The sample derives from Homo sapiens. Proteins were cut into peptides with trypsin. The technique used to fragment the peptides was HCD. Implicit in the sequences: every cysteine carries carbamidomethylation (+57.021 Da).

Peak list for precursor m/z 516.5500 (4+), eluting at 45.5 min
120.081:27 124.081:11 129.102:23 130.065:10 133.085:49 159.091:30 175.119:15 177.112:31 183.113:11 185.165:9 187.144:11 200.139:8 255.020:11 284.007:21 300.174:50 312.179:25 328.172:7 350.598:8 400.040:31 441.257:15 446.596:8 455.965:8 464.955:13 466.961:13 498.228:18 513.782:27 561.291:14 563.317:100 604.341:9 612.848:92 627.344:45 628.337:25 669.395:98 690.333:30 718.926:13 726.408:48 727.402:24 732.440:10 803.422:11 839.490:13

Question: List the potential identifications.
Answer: GRNLWVLVVGRFPKEHR, 0.99

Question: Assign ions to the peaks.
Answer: immonium F at 120.081, immonium W at 159.091, y1 at 175.119, a3 at 300.174, y2 at 312.179, b3 at 328.172, b4 at 441.257, y11+++ at 446.596, y8++ at 513.782, y9++ at 563.317, y10-NH3++ at 604.341, y10++ at 612.848, b5 at 627.344, y11++ at 669.395, y12++ at 718.926, b6 at 726.408, b7 at 839.490

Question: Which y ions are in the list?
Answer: y1, y2, y8, y9, y10, y11 and y12.